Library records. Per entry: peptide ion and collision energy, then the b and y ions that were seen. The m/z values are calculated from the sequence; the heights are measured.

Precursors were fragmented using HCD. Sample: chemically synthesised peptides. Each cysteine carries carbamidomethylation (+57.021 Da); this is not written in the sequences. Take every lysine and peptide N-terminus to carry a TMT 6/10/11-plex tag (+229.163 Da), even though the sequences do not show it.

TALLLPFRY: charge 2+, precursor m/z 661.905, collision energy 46
331.218:210 = b1+
338.182:50 = y2+
402.255:410 = b2+
515.339:999 = b3+
582.303:150 = y4+
628.423:829 = b4+
695.388:60 = y5+
741.507:220 = b5+
808.472:40 = y6+
921.556:40 = y7+
992.593:60 = y8+

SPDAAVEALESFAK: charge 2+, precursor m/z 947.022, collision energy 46
317.202:739 = b1+
376.276:470 = y1+
447.313:280 = y2+
529.282:999 = b3+
594.381:130 = y3+
600.319:380 = b4+
671.356:519 = b5+
681.413:180 = y4+
770.425:170 = b6+
810.456:60 = y5+
899.467:200 = b7+
923.540:30 = y6+
970.504:110 = b8+
994.577:40 = y7+
1083.588:20 = b9+
1123.620:20 = y8+
1212.631:20 = b10+
1222.688:10 = y9+

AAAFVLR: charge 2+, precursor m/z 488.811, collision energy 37
175.119:779 = y1+
288.203:50 = y2+
301.207:120 = b1+
372.244:120 = b2+
387.271:30 = y3+
443.282:430 = b3+
534.340:40 = y4+
590.350:999 = b4+
605.377:70 = y5+
676.414:150 = y6+
689.418:579 = b5+
802.502:130 = b6+

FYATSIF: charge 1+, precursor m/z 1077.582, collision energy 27
279.170:10 = y2+
377.239:410 = b1+
467.250:20 = y4+
540.302:509 = b2+
611.339:729 = b3+
701.350:20 = y6+
712.387:699 = b4+
799.419:989 = b5+
912.503:999 = b6+

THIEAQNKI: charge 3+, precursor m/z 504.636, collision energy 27
132.102:69 = y1+
291.184:344 = b3++
355.705:999 = b4++
366.234:103 = y4++
391.224:723 = b5++
455.253:689 = b6++
468.277:586 = b2+
489.360:310 = y2+
512.275:241 = b7++
581.361:207 = b3+
603.403:827 = y3+
710.403:207 = b4+
731.461:379 = y4+
781.441:138 = b5+
802.498:379 = y5+
931.541:138 = y6+

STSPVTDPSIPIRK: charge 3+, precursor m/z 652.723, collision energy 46
266.692:20 = y2++
317.202:420 = b1+
371.760:200 = y4++
376.276:569 = y1+
418.250:430 = b2+
428.303:50 = y5++
471.819:30 = y6++
505.282:909 = b3+
520.345:999 = y7++
532.377:40 = y2+
602.335:30 = b4+
645.461:20 = y3+
701.403:210 = b5+
742.514:220 = y4+
802.451:80 = b6+
855.598:30 = y5+
917.478:360 = b7+
942.630:50 = y6+
1039.682:390 = y7+
1101.562:20 = b9+
1154.709:10 = y8+
1255.757:10 = y9+
1451.878:10 = y11+

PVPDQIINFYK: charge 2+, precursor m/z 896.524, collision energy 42
327.223:160 = b1+
376.276:519 = y1+
426.291:999 = b2+
539.339:380 = y2+
638.371:589 = b4+
686.407:210 = y3+
766.430:380 = b5+
800.450:270 = y4+
879.514:140 = b6+
913.534:130 = y5+
992.598:60 = b7+
1026.619:30 = y6+
1106.641:60 = b8+
1154.677:30 = y7+
1253.709:10 = b9+
1366.757:60 = y9+